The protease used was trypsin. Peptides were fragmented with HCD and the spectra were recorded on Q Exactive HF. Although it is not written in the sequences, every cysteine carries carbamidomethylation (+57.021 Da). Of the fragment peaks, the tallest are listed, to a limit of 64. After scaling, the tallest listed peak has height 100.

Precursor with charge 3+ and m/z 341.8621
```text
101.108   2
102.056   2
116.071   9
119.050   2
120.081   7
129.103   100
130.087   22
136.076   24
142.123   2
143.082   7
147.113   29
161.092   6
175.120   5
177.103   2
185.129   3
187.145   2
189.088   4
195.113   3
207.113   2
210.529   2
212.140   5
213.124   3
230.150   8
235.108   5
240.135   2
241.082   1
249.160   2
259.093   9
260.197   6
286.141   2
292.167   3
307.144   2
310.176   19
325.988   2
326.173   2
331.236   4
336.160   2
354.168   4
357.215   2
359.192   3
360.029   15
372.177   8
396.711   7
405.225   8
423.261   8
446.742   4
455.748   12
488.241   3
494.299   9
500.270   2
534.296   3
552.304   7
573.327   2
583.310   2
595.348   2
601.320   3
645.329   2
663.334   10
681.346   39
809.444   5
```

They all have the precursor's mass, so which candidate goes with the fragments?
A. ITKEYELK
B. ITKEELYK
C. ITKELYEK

The peptide is ITKEELYK (B).

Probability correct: 0.99
Fragment assignments: 101.108 = Imm-K, 102.056 = Imm-E, 129.103 = y1-H2O, 130.087 = y1-NH3, 136.076 = Imm-Y, 147.113 = y1, 187.145 = a2, 212.140 = internal-TK-H2O, 230.150 = internal-TK, 241.082 = internal-EE-H2O, 259.093 = internal-EE, 292.167 = y2-H2O, 310.176 = y2, 354.168 = internal-EEL-H2O, 359.192 = internal-TKE, 372.177 = internal-EEL, 396.711 = y6-NH3 2+, 405.225 = y6 2+, 423.261 = y3, 446.742 = y7-H2O 2+, 455.748 = y7 2+, 500.270 = internal-KEEL, 534.296 = y4-H2O, 552.304 = y4, 573.327 = a5, 583.310 = b5-H2O, 601.320 = b5, 663.334 = y5-H2O, 681.346 = y5, 809.444 = y6